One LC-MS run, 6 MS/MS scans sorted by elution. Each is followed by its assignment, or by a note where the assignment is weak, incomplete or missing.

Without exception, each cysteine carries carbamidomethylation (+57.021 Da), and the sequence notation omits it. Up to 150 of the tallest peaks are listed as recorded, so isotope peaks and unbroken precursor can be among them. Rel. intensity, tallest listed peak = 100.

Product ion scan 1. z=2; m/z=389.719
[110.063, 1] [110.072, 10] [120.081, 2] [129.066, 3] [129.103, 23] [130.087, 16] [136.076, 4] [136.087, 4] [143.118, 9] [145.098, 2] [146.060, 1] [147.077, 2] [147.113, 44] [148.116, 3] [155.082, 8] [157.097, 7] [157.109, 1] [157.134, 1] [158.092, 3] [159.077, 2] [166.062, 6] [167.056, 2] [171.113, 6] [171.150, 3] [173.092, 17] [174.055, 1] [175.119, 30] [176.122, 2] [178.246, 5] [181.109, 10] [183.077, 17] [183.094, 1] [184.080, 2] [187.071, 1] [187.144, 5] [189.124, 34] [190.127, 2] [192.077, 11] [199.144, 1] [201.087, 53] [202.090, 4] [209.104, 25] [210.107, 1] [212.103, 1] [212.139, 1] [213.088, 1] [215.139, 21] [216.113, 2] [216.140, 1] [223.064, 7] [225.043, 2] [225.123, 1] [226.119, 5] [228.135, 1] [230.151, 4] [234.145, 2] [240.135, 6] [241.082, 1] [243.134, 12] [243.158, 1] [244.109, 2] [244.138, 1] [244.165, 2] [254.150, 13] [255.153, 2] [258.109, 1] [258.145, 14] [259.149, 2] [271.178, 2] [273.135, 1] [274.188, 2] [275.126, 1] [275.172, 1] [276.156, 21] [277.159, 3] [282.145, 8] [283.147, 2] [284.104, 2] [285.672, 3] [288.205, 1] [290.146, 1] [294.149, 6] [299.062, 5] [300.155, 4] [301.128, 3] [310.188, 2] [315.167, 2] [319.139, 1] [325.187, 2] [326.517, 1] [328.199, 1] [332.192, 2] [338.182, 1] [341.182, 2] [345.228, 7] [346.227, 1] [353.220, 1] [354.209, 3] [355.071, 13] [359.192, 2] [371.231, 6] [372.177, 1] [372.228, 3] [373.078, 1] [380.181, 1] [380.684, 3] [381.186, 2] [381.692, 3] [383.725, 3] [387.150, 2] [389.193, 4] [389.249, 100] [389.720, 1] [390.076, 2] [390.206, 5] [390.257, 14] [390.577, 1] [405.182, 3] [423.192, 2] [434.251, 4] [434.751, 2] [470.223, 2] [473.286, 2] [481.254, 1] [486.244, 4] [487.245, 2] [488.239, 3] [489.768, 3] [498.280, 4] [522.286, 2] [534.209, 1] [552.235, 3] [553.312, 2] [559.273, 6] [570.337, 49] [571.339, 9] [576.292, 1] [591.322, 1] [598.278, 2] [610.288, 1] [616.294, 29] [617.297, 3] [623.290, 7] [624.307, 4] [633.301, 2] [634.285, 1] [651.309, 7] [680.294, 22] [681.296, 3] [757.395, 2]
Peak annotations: immonium H 110.072; y1-18 157.109; y1-17 158.092; y1 175.119; y1 isotope 176.122; a2 181.109; b2 209.104; b2 isotope 210.107; y5^2 285.672; b6-17^2 294.149; internal PQV 325.187; y3-17 328.199; y3 345.228; p^2 389.720; y4 473.286; y5-17 553.312; y5 570.337; y5 isotope 571.339
Candidate peptides:
- AHPQVAR | low
Further peaks fit a co-eluting peptide: VGAEEM(ox)K (2+), giving y1 147.113; b2 157.097; b3 228.135; y3 423.192; y4 552.235; y6 680.294

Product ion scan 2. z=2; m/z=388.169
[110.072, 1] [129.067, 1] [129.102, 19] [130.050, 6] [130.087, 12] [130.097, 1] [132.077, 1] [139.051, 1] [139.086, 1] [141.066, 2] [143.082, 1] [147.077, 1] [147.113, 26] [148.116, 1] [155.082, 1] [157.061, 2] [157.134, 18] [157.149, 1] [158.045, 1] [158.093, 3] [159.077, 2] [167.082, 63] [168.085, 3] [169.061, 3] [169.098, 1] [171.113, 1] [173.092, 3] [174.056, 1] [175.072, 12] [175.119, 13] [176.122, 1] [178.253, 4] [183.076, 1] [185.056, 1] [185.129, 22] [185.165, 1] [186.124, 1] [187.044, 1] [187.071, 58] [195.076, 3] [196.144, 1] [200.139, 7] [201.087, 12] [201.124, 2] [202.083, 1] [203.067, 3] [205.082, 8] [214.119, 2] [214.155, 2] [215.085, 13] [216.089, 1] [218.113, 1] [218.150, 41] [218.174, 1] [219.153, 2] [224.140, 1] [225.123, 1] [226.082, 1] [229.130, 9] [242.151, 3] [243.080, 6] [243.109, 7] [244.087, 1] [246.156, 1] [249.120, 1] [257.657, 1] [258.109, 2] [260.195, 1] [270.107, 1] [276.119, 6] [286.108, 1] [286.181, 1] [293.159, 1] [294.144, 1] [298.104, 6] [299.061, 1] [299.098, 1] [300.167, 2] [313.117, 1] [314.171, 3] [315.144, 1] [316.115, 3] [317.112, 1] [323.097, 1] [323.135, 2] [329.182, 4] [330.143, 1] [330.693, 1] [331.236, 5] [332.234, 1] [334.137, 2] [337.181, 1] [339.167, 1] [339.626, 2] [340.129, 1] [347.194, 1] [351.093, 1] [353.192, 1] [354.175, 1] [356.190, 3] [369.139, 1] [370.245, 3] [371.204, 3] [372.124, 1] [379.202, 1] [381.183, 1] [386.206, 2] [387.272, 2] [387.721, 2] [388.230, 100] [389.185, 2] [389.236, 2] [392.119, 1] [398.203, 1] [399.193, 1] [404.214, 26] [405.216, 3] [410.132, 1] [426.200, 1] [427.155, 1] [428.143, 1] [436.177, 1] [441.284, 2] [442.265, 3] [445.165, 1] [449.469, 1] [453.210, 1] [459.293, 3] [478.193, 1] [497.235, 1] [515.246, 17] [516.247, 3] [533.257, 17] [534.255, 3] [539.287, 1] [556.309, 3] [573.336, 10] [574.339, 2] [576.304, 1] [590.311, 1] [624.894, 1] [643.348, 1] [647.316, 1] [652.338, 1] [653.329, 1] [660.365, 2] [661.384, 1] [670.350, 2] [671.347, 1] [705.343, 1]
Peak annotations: no ion series assigned
Candidate peptides: unidentified
Part of the spectrum fits: DSNQIAK (2+), giving y1 147.113; b2 203.067; y2 218.150; b3 317.112; y3 331.236; b4 445.165; y4 459.293; y5 573.336; y6 660.365

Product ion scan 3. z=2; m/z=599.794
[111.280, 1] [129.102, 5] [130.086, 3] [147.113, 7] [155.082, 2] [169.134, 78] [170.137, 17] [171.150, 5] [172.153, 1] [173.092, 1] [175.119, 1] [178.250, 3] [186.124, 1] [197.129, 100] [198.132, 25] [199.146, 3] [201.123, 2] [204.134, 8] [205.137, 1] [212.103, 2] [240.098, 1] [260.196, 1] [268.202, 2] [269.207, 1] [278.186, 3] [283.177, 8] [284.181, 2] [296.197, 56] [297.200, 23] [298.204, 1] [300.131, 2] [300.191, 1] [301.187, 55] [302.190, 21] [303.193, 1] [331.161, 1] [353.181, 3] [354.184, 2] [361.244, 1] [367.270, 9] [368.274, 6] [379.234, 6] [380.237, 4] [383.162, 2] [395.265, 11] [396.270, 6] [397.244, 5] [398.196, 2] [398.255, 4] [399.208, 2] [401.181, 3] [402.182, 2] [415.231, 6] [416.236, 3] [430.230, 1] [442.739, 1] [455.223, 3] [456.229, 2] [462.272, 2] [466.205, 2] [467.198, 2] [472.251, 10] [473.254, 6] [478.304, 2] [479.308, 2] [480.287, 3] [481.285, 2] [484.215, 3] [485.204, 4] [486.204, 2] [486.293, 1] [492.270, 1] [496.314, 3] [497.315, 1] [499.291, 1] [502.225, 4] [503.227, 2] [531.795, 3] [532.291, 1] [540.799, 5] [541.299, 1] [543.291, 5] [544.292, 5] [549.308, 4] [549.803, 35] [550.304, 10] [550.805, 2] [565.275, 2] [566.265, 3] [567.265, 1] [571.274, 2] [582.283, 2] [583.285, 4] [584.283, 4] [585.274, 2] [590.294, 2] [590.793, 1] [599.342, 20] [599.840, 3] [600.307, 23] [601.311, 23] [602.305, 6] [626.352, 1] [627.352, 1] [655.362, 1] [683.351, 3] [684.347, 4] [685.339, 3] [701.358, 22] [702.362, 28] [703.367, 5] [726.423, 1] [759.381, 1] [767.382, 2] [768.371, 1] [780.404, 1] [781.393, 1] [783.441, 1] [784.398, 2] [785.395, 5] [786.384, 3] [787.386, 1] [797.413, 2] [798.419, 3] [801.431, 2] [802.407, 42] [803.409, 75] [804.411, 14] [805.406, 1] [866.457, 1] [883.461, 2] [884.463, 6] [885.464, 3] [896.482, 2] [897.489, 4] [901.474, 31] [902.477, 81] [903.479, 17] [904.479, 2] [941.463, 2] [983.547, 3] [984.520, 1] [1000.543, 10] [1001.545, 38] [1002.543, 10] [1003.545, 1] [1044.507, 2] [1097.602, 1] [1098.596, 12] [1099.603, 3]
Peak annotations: no ion series assigned
Candidate peptides: unknown
Part of the spectrum fits: VPVVTTGAGNPGK (2+), giving y1 147.113; b2 197.129; y2 204.134; b3 296.197; y3 301.187; b4 395.265; y4 415.231; y5 472.251; b5 496.314; y6 543.291; y7 600.307; y8 701.358; y9 802.407; b10 896.482; y10 901.474; y11 1000.543; y12 1097.602

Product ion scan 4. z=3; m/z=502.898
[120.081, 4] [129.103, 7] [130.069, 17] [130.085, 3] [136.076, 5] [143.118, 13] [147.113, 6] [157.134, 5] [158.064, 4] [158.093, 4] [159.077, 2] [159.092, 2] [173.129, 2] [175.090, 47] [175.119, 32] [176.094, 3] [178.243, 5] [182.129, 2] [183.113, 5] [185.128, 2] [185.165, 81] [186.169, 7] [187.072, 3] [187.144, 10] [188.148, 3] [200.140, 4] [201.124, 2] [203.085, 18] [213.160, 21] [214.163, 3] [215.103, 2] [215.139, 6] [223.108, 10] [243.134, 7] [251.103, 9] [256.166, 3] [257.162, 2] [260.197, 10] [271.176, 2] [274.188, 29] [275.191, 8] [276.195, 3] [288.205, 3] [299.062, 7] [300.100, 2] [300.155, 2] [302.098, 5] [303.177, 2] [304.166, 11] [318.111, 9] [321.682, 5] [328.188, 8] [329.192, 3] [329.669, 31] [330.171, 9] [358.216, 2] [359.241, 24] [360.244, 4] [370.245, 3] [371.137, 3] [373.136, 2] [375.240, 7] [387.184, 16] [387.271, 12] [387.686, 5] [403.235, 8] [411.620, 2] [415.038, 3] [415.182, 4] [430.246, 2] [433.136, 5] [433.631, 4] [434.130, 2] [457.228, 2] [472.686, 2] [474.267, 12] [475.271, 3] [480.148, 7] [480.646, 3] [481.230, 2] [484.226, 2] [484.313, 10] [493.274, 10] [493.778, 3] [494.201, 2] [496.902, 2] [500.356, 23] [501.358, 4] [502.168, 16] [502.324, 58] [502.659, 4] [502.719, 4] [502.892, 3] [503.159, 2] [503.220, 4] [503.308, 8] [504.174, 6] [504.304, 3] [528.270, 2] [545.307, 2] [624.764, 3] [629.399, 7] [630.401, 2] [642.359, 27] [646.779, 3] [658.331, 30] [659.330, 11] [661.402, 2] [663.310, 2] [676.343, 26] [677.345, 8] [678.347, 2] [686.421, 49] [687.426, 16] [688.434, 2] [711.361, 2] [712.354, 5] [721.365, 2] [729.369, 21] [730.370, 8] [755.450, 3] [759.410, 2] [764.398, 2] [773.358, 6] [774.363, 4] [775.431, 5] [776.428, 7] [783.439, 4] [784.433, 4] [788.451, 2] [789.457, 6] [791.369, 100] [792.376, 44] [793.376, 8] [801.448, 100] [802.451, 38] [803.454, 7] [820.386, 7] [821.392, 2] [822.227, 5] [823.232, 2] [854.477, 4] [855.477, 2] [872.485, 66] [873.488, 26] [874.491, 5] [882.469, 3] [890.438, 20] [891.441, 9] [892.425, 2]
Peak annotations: no ion series assigned
Candidate peptides: no reliable match
Part of the spectrum fits: MADGEILVR (2+), giving y1 175.119; b2 203.085; y2 274.188; b3 318.111; y3 387.271; y4 500.356; b5 504.174; y5 629.399; y6 686.421; y7 801.448; y8 872.485

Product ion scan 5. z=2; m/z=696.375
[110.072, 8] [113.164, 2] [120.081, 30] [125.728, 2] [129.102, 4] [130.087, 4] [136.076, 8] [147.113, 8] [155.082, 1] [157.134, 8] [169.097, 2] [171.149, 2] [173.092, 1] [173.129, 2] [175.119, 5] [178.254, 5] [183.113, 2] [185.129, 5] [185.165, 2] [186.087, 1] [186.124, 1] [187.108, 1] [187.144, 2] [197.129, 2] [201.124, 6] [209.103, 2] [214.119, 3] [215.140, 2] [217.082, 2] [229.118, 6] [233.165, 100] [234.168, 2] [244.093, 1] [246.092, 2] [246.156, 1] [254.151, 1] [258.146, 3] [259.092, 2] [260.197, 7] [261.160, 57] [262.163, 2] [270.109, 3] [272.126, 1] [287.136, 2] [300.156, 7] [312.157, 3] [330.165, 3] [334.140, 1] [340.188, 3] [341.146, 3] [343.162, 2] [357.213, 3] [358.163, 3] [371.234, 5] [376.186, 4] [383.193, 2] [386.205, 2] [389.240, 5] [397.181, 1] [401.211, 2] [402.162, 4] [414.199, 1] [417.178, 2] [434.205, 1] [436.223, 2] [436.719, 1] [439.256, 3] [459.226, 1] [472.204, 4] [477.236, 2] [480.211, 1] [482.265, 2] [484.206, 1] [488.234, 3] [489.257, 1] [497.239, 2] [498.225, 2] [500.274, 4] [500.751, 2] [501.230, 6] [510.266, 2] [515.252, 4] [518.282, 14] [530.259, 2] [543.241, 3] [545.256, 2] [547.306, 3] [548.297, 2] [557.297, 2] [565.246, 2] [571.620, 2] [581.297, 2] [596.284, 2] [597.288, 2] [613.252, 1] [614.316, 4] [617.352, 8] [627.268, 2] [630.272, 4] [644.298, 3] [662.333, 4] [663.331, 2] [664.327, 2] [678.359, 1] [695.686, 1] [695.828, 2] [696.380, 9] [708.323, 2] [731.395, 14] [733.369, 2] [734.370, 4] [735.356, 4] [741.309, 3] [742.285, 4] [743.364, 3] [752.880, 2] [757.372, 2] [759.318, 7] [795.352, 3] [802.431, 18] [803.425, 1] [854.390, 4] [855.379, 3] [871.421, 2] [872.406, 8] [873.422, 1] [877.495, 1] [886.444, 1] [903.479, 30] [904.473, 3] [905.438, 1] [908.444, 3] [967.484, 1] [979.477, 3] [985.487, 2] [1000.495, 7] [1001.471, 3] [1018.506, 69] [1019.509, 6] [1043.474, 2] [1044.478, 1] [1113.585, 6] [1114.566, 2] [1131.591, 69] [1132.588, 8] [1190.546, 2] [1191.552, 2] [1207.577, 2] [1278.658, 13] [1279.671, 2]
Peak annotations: immonium F 120.081; y1-18 129.102; y1-17 130.087; y1 147.113; internal TA-18 155.082; internal TA 173.092; internal AN 186.087; internal NV-28 186.124; internal ID-28 201.124; internal NV 214.119; internal DT 217.082; internal ID 229.118; a2 233.165; a2 isotope 234.168; internal EE 259.092; y2 260.197; b2 261.160; b2 isotope 262.163; internal TAN 287.136; internal IDT-18 312.157; internal IDT 330.165; internal NVE 343.162; internal VEE 358.163; internal FID 376.186; internal TANV 386.205; y3 389.240; internal DTAN 402.162; internal ANVE 414.199; internal NVEE 472.204; internal FIDT 477.236; y4-18 500.274; y9-18^2 500.751; y4 518.282; y10-18^2 557.297; y5 617.352; p^2 696.380; y6 731.395; y7 802.431; y8 903.479; y9-18 1000.495; y9-17 1001.471; y9 1018.506; y9 isotope 1019.509; y10-18 1113.585; y10-17 1114.566; y10 1131.591; y10 isotope 1132.588; y11 1278.658; y11 isotope 1279.671
Candidate peptides:
- IFIDTANVEEIK | very high
Calculated monoisotopic mass: 1390.7344 Da
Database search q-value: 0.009
Further peaks fit a co-eluting peptide: ALSTHALSIFGDHADVMAAR (3+), giving y1 175.119; b2 185.129; y2 246.156; b5 510.266; y5 547.306; y6 662.333; y7 733.369

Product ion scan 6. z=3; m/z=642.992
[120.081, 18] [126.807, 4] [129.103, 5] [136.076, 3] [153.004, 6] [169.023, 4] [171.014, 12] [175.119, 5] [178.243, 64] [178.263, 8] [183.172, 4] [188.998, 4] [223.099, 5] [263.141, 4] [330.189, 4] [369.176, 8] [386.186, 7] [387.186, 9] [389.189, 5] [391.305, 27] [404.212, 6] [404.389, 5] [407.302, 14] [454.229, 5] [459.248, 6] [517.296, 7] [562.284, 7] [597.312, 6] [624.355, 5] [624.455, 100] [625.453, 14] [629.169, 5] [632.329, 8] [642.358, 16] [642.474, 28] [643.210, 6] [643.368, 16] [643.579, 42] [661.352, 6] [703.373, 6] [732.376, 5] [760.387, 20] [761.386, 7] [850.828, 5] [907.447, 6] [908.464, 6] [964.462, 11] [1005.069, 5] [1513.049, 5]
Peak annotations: no ion series assigned
Candidate peptides: unassigned

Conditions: Taxonomy: Moorella thermoacetica ATCC 39073. Conditions of this sample: strain: ATCC 39073. The proteins were cleaved with trypsin. Fragment spectra were generated by HCD and measured on Orbitrap Fusion Lumos.